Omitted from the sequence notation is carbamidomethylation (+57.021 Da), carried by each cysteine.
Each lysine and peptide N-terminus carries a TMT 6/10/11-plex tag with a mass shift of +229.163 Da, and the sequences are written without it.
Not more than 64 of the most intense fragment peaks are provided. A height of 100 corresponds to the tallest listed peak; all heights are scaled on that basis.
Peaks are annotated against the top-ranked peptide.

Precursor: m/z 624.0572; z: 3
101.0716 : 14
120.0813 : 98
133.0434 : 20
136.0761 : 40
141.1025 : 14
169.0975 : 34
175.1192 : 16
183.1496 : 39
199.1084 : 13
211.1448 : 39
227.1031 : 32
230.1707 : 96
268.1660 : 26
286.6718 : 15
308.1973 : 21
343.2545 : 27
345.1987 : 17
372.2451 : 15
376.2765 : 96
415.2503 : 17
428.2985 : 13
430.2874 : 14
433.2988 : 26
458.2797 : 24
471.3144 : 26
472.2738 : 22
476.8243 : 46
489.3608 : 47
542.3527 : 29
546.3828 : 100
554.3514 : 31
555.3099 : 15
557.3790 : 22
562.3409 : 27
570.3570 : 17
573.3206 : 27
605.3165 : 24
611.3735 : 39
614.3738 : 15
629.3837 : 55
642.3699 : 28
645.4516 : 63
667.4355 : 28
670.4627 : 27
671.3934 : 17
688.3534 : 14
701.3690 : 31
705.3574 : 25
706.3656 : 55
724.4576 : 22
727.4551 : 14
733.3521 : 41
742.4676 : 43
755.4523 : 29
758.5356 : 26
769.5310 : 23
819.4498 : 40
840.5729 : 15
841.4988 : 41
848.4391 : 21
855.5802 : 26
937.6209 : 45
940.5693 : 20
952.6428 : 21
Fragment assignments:
m/z 230.1707: cleaved tag
m/z 308.1973: int(PPL)
m/z 345.1987: b1
m/z 376.2765: y1
m/z 428.2985: y6++
m/z 430.2874: a2
m/z 458.2797: b2
m/z 476.8243: y7++
m/z 489.3608: y2
m/z 546.3828: y3
m/z 605.3165: b3
m/z 642.3699: b4-CH4SO
m/z 645.4516: y4
m/z 688.3534: b4-H2O
m/z 706.3656: b4
m/z 755.4523: b5-CH4SO
m/z 758.5356: y5
m/z 819.4498: b5
m/z 855.5802: y6
m/z 952.6428: y7
Sequence: DLM(+15.99)TLVPPLVGLK
Certainty: high, 99%
Modifications: oxidation on M3
Calculated mass: 1869.1415 Da
Bond coverage: 12 of 12
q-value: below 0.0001
Species: Mus musculus
Measured neutral mass: 1869.150 Da
Residues whose order the peaks leave open: none

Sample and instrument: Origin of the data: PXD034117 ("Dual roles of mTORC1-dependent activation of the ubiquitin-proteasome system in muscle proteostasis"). The biological material was derived from Mus musculus. The sample: material: skeletal muscle. Peptides were generated by digestion with trypsin. The experiment used Q Exactive HF as its mass spectrometer.